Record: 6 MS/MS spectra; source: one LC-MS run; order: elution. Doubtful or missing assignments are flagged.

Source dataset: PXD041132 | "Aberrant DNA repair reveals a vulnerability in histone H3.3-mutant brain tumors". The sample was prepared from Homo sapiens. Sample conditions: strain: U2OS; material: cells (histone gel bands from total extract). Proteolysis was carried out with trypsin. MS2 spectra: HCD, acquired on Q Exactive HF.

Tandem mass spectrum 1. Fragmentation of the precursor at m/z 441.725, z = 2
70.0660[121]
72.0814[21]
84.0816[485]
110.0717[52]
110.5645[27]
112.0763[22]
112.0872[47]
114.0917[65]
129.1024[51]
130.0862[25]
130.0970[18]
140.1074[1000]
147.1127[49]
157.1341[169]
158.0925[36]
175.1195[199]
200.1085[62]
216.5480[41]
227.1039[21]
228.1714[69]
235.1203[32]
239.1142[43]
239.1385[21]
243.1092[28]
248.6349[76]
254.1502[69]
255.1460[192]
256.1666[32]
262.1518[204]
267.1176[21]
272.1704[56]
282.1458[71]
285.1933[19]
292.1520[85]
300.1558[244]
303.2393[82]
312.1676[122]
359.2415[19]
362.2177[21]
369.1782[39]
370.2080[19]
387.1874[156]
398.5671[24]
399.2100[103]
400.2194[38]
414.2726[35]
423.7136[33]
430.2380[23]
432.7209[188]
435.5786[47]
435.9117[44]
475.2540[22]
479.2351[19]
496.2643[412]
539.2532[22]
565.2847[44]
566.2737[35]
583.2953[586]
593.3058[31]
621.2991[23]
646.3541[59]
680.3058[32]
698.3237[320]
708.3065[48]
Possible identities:
#1 K[Propionyl]DSPHSR (0.65)
#2 [Propionyl]-KDSPHSR (0.20)
Localization is not certain.
Matched peaks (top candidate):
70.0660[121] Imm-P
72.0814[21] ?
84.0816[485] ?
110.0717[52] Imm-H
110.5645[27] ?
112.0763[22] ?
112.0872[47] Imm-R-NH3
114.0917[65] ?
129.1024[51] ?
130.0862[25] ?
130.0970[18] ?
140.1074[1000] ?
147.1127[49] ?
157.1341[169] a1
158.0925[36] y1-NH3
175.1195[199] y1
200.1085[62] ?
216.5480[41] ?
227.1039[21] ?
228.1714[69] ?
235.1203[32] int(PH)
239.1142[43] ?
239.1385[21] ?
243.1092[28] ?
248.6349[76] y4²⁺
254.1502[69] ?
255.1460[192] ?
256.1666[32] ?
262.1518[204] y2
267.1176[21] ?
272.1704[56] ?
282.1458[71] b2-H2O
285.1933[19] ?
292.1520[85] y5²⁺
300.1558[244] b2
303.2393[82] ?
312.1676[122] ?
359.2415[19] ?
362.2177[21] ?
369.1782[39] b3-H2O
370.2080[19] ?
387.1874[156] b3
398.5671[24] ?
399.2100[103] y3
400.2194[38] ?
414.2726[35] ?
423.7136[33] ?
430.2380[23] ?
432.7209[188] parent-H2O²⁺
435.5786[47] ?
435.9117[44] ?
475.2540[22] ?
479.2351[19] y4-NH3
496.2643[412] y4
539.2532[22] ?
565.2847[44] y5-H2O
566.2737[35] y5-NH3
583.2953[586] y5
593.3058[31] a5
621.2991[23] b5
646.3541[59] ?
680.3058[32] y6-H2O
698.3237[320] y6
708.3065[48] ?

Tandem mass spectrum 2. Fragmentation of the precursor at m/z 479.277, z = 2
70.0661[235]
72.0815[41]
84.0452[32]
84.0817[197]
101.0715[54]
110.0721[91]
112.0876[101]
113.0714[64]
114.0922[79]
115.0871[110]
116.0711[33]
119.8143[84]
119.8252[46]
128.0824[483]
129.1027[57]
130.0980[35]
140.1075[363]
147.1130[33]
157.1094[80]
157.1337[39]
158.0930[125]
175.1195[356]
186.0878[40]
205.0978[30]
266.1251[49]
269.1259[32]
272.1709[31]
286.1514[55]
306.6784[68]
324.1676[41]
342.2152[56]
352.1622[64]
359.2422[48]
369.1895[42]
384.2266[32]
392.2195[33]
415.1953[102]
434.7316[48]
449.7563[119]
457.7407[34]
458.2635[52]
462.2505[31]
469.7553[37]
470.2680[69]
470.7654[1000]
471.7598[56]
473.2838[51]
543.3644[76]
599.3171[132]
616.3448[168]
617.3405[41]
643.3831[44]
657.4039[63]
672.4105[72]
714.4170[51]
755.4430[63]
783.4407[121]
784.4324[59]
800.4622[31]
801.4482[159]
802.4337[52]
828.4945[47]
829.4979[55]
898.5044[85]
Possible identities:
#1 REK[Propionyl]ELAR (0.45)
#2 REK[Propionyl]EIAR (0.45)
The sequence fits with Ile and with Leu.
Matched peaks (top candidate):
70.0661[235] ?
72.0815[41] ?
84.0452[32] Imm-E-H2O
84.0817[197] ?
101.0715[54] ?
110.0721[91] ?
112.0876[101] Imm-R-NH3
113.0714[64] ?
114.0922[79] ?
115.0871[110] ?
116.0711[33] ?
119.8143[84] ?
119.8252[46] ?
128.0824[483] ?
129.1027[57] ?
130.0980[35] ?
140.1075[363] ?
147.1130[33] ?
157.1094[80] y1-H2O
157.1337[39] ?
158.0930[125] y1-NH3
175.1195[356] y1
186.0878[40] ?
205.0978[30] ?
266.1251[49] ?
269.1259[32] b2-NH3
272.1709[31] ?
286.1514[55] b2
306.6784[68] ?
324.1676[41] ?
342.2152[56] y3-NH3
352.1622[64] ?
359.2422[48] y3
369.1895[42] ?
384.2266[32] ?
392.2195[33] b6²⁺
415.1953[102] ?
434.7316[48] ?
449.7563[119] ?
457.7407[34] ?
458.2635[52] ?
462.2505[31] ?
469.7553[37] ?
470.2680[69] b3
470.7654[1000] parent-NH3²⁺
471.7598[56] ?
473.2838[51] ?
543.3644[76] ?
599.3171[132] b4
616.3448[168] ?
617.3405[41] ?
643.3831[44] ?
657.4039[63] ?
672.4105[72] y5
714.4170[51] ?
755.4430[63] a6
783.4407[121] b6
784.4324[59] y6-NH3
800.4622[31] ?
801.4482[159] y6
802.4337[52] ?
828.4945[47] ?
829.4979[55] ?
898.5044[85] ?

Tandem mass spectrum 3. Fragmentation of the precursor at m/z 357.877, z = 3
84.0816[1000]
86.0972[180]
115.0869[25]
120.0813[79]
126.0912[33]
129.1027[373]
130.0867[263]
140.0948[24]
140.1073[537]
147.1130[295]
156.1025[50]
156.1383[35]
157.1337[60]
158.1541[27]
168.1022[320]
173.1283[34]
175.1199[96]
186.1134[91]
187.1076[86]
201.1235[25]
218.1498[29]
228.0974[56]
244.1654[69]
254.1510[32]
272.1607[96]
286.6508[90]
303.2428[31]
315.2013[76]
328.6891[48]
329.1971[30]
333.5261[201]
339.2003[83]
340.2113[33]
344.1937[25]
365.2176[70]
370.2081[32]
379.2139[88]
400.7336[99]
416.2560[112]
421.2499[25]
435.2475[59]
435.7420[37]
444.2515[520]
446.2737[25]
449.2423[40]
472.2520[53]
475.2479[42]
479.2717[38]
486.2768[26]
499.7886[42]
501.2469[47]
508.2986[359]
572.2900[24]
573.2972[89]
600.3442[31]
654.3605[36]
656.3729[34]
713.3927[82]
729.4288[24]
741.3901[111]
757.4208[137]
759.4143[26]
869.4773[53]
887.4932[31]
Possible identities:
#1 K[Propionyl]SIRDTPAK (0.75)
#2 [Propionyl]-KSIRDTPAK (0.15)
Localization is not certain.
Matched peaks (top candidate):
84.0816[1000] Imm-K-NH3
86.0972[180] Imm-L/I
115.0869[25] ?
120.0813[79] ?
126.0912[33] ?
129.1027[373] y1-H2O
130.0867[263] y1-NH3
140.0948[24] ?
140.1073[537] ?
147.1130[295] y1
156.1025[50] ?
156.1383[35] ?
157.1337[60] a1
158.1541[27] ?
168.1022[320] ?
173.1283[34] ?
175.1199[96] ?
186.1134[91] ?
187.1076[86] ?
201.1235[25] y2-NH3
218.1498[29] y2
228.0974[56] ?
244.1654[69] a2
254.1510[32] b2-H2O
272.1607[96] b2
286.6508[90] ?
303.2428[31] ?
315.2013[76] y3
328.6891[48] b5²⁺
329.1971[30] ?
333.5261[201] ?
339.2003[83] ?
340.2113[33] ?
344.1937[25] y6²⁺
365.2176[70] ?
370.2081[32] b6-H2O²⁺
379.2139[88] b6²⁺
400.7336[99] y7²⁺
416.2560[112] ?
421.2499[25] ?
435.2475[59] y8-H2O²⁺
435.7420[37] y8-NH3²⁺
444.2515[520] y8²⁺
446.2737[25] ?
449.2423[40] ?
472.2520[53] int(SIRD)
475.2479[42] ?
479.2717[38] ?
486.2768[26] ?
499.7886[42] ?
501.2469[47] ?
508.2986[359] ?
572.2900[24] ?
573.2972[89] ?
600.3442[31] ?
654.3605[36] ?
656.3729[34] b5
713.3927[82] ?
729.4288[24] a6
741.3901[111] ?
757.4208[137] b6
759.4143[26] ?
869.4773[53] y8-H2O
887.4932[31] y8

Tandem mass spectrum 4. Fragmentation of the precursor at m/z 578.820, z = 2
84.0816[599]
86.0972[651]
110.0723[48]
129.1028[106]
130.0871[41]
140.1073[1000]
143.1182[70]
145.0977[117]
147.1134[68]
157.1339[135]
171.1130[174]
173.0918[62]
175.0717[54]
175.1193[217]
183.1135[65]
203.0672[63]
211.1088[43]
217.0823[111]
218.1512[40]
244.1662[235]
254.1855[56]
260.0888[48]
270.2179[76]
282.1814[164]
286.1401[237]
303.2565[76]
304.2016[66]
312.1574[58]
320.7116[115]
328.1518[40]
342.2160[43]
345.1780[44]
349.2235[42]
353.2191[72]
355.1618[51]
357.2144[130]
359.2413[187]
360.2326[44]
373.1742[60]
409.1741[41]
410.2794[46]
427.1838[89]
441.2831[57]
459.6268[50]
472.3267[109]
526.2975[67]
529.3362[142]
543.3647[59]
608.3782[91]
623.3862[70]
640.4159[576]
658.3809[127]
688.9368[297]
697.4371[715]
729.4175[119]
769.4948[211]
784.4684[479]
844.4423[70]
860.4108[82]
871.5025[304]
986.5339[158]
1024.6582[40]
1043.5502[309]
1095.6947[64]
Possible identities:
#1 LGDSSGPALK[Propionyl]R (0.90)
Matched peaks:
84.0816[599] ?
86.0972[651] Imm-L/I
110.0723[48] ?
129.1028[106] ?
130.0871[41] ?
140.1073[1000] ?
143.1182[70] a2
145.0977[117] ?
147.1134[68] ?
157.1339[135] ?
171.1130[174] b2
173.0918[62] ?
175.0717[54] int(SS)
175.1193[217] y1
183.1135[65] ?
203.0672[63] int(DS)
211.1088[43] ?
217.0823[111] ?
218.1512[40] ?
244.1662[235] ?
254.1855[56] ?
260.0888[48] int(GDS)
270.2179[76] ?
282.1814[164] int(PAL)
286.1401[237] b3
303.2565[76] ?
304.2016[66] ?
312.1574[58] ?
320.7116[115] y5²⁺
328.1518[40] ?
342.2160[43] y2-NH3
345.1780[44] a4
349.2235[42] y6²⁺
353.2191[72] ?
355.1618[51] b4-H2O
357.2144[130] ?
359.2413[187] y2
360.2326[44] ?
373.1742[60] b4
409.1741[41] ?
410.2794[46] ?
427.1838[89] ?
441.2831[57] ?
459.6268[50] ?
472.3267[109] y3
526.2975[67] ?
529.3362[142] ?
543.3647[59] y4
608.3782[91] ?
623.3862[70] y5-NH3
640.4159[576] y5
658.3809[127] ?
688.9368[297] ?
697.4371[715] y6
729.4175[119] ?
769.4948[211] ?
784.4684[479] y7
844.4423[70] ?
860.4108[82] ?
871.5025[304] y8
986.5339[158] y9
1024.6582[40] ?
1043.5502[309] y10
1095.6947[64] ?

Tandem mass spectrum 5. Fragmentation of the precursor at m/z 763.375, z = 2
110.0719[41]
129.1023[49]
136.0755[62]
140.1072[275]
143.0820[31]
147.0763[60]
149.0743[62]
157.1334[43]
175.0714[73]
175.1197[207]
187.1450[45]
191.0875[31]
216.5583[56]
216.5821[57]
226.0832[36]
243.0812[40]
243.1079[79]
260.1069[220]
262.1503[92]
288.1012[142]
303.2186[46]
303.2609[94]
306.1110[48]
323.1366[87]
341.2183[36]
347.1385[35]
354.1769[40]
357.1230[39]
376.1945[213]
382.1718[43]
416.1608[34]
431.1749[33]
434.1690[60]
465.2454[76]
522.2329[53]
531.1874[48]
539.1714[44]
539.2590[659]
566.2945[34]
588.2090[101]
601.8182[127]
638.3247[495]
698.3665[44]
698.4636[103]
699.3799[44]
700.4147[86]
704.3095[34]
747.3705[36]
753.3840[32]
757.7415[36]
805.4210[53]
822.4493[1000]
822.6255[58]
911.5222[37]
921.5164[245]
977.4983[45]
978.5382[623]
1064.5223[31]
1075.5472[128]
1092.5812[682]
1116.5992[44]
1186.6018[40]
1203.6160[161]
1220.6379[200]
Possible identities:
#1 SSMQNGVK[Propionyl]VYNSR (0.90)
Matched peaks:
110.0719[41] ?
129.1023[49] ?
136.0755[62] Imm-Y
140.1072[275] ?
143.0820[31] ?
147.0763[60] a2
149.0743[62] ?
157.1334[43] ?
175.0714[73] b2
175.1197[207] y1
187.1450[45] ?
191.0875[31] ?
216.5583[56] ?
216.5821[57] ?
226.0832[36] ?
243.0812[40] ?
243.1079[79] int(QN)
260.1069[220] int(MQ)
262.1503[92] y2
288.1012[142] b3-H2O
303.2186[46] ?
303.2609[94] ?
306.1110[48] b3
323.1366[87] ?
341.2183[36] int(GVK[Propionyl])
347.1385[35] int(SMQ)
354.1769[40] ?
357.1230[39] ?
376.1945[213] y3
382.1718[43] ?
416.1608[34] b4-H2O
431.1749[33] int(MQNG)
434.1690[60] b4
465.2454[76] ?
522.2329[53] y4-NH3
531.1874[48] b5-NH3
539.1714[44] ?
539.2590[659] y4
566.2945[34] ?
588.2090[101] b6-NH3
601.8182[127] y10-H2O²⁺
638.3247[495] y5
698.3665[44] ?
698.4636[103] ?
699.3799[44] ?
700.4147[86] ?
704.3095[34] b7
747.3705[36] ?
753.3840[32] ?
757.7415[36] ?
805.4210[53] y6-NH3
822.4493[1000] y6
822.6255[58] ?
911.5222[37] ?
921.5164[245] y7
977.4983[45] ?
978.5382[623] y8
1064.5223[31] ?
1075.5472[128] y9-NH3
1092.5812[682] y9
1116.5992[44] ?
1186.6018[40] ?
1203.6160[161] y10-NH3
1220.6379[200] y10

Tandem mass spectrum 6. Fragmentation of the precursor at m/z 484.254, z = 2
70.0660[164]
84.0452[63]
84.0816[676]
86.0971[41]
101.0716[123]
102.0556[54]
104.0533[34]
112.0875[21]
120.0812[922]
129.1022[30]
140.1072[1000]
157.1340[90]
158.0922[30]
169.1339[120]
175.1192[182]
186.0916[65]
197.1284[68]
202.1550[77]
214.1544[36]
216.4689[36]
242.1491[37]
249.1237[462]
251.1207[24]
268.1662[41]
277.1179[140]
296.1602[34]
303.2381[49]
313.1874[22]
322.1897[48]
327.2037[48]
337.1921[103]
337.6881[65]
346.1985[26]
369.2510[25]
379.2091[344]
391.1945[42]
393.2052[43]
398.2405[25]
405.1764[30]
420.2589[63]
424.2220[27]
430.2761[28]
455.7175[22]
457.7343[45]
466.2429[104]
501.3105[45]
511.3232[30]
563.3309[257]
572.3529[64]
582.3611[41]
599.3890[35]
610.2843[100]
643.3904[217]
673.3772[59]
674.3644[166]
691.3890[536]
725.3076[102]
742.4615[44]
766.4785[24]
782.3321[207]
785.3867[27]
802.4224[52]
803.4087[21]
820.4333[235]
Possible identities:
#1 FEQK[Propionyl]GFR (0.90)
Matched peaks:
70.0660[164] ?
84.0452[63] Imm-E-H2O
84.0816[676] ?
86.0971[41] ?
101.0716[123] Imm-Q
102.0556[54] Imm-E
104.0533[34] ?
112.0875[21] Imm-R-NH3
120.0812[922] Imm-F
129.1022[30] ?
140.1072[1000] ?
157.1340[90] ?
158.0922[30] y1-NH3
169.1339[120] ?
175.1192[182] y1
186.0916[65] ?
197.1284[68] ?
202.1550[77] ?
214.1544[36] int(K[Propionyl]G-CO)
216.4689[36] ?
242.1491[37] int(K[Propionyl]G)
249.1237[462] a2
251.1207[24] ?
268.1662[41] ?
277.1179[140] b2
296.1602[34] ?
303.2381[49] ?
313.1874[22] int(QK[Propionyl])
322.1897[48] y2
327.2037[48] ?
337.1921[103] ?
337.6881[65] y5-NH3²⁺
346.1985[26] y5²⁺
369.2510[25] ?
379.2091[344] y3
391.1945[42] ?
393.2052[43] ?
398.2405[25] ?
405.1764[30] b3
420.2589[63] ?
424.2220[27] ?
430.2761[28] ?
455.7175[22] ?
457.7343[45] ?
466.2429[104] ?
501.3105[45] ?
511.3232[30] ?
563.3309[257] y4
572.3529[64] ?
582.3611[41] ?
599.3890[35] ?
610.2843[100] ?
643.3904[217] ?
673.3772[59] ?
674.3644[166] y5-NH3
691.3890[536] y5
725.3076[102] ?
742.4615[44] ?
766.4785[24] ?
782.3321[207] ?
785.3867[27] ?
802.4224[52] y6-H2O
803.4087[21] y6-NH3
820.4333[235] y6